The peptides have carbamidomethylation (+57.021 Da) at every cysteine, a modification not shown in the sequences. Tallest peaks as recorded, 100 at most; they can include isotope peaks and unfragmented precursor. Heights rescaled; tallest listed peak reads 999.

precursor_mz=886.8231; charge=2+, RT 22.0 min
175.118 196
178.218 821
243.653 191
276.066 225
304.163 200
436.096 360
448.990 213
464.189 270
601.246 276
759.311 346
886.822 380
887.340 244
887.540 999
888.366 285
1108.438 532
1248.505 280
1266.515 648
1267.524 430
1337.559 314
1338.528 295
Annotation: 175.12 = y1 +R; 304.16 = y2 +E; 464.19 = y3 +C; 601.25 = y4 +H; 759.31 = y6 +GT; 1108.44 = y9 +GYE; 1266.52 = y11 +GT; 1337.56 = y12 +A; 276.07 = b2 +CD; 436.10 = b3 +C; 1248.51 = y11-H2O; 886.82 = precursor^2; 1267.52 = y11 iso1
Candidate peptides: {"CDCAGTGYEGTHCER": "99%"}
PTMs: only the fixed ones
Precursor error: -1.8 ppm
Matched intensity: 59%
Cleavages seen: 9 of 14
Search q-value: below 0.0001
Protein: Protein crumbs homolog 2 (CRB2, Q5IJ48)
Location: 208-222
Measured neutral mass: 1771.632 Da
Stretches of unproven order: C1-D2, G5-T6, G7-E9, G10-T11

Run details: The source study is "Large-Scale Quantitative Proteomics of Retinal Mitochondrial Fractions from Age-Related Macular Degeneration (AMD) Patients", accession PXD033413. Species sampled: Homo sapiens. Sample conditions: material: retinal pigment epithelium, organelle-enriched fraction; clinical group: early AMD (Minnesota Grading System stage 2). Protein digestion was performed with trypsin. Note that the instrument was Orbitrap Fusion Lumos.